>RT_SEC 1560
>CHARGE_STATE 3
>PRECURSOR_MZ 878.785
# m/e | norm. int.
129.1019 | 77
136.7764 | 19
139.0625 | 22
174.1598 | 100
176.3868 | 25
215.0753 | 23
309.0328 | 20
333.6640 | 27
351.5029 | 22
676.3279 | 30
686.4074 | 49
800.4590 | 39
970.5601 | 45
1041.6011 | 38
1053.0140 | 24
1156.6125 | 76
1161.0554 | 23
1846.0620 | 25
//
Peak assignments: 129.1019 = y_1-H2O, 686.4074 = y_6, 800.4590 = y_7, 970.5601 = y_9, 1041.6011 = y_10, 1156.6125 = y_11
Hits:
1) KGDKIVNM[+15.9949]NYEAVDAGINPDILTK, probability 60%

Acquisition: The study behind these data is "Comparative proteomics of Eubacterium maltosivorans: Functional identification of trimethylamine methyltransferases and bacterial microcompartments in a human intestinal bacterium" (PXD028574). The sample is from Eubacterium maltosivorans. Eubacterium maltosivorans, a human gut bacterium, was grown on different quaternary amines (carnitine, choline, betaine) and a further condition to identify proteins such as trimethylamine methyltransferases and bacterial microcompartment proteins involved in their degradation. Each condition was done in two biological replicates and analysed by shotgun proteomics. Cell pellets were sonicated, reduced (DTT), denatured (urea), alkylated (acrylamide), cleaned up by PAC on speedbeads, trypsin-digested overnight; peptides analysed by nanoLC-MS/MS on an Orbitrap Exploris 480. Sample details: material: cells; medium: basal medium with 2.5 g/L peptone and 2.5 g/L yeast extract; time: late exponential phase. Protease: trypsin. The mass spectrometer used was Orbitrap Exploris 480, with HCD as the fragmentation method.